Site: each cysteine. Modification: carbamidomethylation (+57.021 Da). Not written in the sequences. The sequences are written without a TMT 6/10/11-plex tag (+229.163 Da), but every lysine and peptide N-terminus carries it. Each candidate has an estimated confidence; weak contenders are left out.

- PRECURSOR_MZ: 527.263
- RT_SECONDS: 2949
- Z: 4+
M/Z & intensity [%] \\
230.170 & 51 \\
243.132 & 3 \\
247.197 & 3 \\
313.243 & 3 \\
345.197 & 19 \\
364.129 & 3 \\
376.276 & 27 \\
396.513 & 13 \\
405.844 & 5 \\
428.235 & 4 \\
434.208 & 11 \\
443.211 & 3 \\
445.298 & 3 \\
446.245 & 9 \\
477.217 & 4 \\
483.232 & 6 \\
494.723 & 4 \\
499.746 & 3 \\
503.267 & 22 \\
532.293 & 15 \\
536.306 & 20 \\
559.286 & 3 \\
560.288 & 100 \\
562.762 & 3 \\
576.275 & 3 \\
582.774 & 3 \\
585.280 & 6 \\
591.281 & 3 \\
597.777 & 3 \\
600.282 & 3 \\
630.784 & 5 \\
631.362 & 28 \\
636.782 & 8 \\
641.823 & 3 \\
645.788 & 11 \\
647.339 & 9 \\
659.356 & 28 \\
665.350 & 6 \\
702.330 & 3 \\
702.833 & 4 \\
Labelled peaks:
376.276  y1 +K
536.306  y2 +C
345.197  b1 +D
446.245  b2 +T
503.267  b3 +G
560.288  b4 +G
659.356  b5 +V
428.235  b2-H2O
532.293  a4
631.362  a5
230.170  whole tag
Proposed peptide: DTGGVLGTSCILECK plus a calcium ion in place of two protons (+37.947 Da), site not determined
ID confidence: 0.90
Could also be: -
Precursor neutral mass: 2105.023 Da

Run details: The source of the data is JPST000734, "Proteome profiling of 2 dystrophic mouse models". The sample was obtained from Mus musculus. Sample details: strain: C57BL/6 background; material: tibialis anterior muscle; health: mixed: healthy and Duchenne muscular dystrophy models; time: 80 weeks of age; multiplexed genotypes: wild type, mdx, mdx52 (3 mice each); fraction: IEF fraction 34. The digest was prepared with trypsin. Acquired on Q Exactive with HCD.